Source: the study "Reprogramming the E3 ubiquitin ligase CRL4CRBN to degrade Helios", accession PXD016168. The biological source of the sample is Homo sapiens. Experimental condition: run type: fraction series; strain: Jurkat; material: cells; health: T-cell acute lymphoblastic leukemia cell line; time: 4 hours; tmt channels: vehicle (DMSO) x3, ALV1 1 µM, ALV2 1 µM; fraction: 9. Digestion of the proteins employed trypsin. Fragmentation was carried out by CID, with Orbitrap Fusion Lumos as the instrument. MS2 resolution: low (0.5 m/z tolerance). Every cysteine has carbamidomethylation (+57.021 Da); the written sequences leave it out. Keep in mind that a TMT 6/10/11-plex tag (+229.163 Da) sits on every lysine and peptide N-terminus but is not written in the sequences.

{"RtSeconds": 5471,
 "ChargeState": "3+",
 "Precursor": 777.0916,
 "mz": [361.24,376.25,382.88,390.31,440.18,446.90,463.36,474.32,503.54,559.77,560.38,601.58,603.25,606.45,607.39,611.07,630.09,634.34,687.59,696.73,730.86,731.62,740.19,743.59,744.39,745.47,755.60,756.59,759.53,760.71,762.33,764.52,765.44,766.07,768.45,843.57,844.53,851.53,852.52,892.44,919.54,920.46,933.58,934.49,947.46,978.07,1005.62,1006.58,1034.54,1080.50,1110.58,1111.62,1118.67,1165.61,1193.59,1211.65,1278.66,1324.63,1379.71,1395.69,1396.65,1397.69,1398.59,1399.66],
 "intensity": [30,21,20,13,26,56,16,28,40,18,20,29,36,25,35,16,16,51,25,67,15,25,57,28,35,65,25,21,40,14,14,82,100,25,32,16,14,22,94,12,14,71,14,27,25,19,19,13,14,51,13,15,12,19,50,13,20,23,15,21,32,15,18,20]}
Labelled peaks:
ion	m/z
y1 +K	376.25
y2 +S	463.36
y5 +PGF	764.52
y5^2	382.88
y6 +S	851.53
y9 +GDS	1110.58
y10 +T	1211.65
y10^2	606.45
y11 +L	1324.63
b6^2	390.31
b7 +I	892.44
b7^2	446.90
b8 +I	1005.62
b8^2	503.54
b9 +L	1118.67
b9^2	559.77
b12^2 +TGD	696.73
b13^2 +S	740.19
b6-NH3	762.33
b10-H2O^2	601.58
b11-H2O^2	630.09
b12-H2O^2	687.59
b13-H2O^2	730.86
b8 isotope	1006.58
Plausible peptides:
* HGSGPNIILTGDSSPGFSK 99%
Monoisotopic mass: 2328.2480 Da | Explained intensity: 34% | Backbone bonds with an ion: 10 of 18 | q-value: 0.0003 | Measured neutral mass: 2328.253 Da | Residues whose order the peaks leave open: H1-N6, G11-D12, P15-F17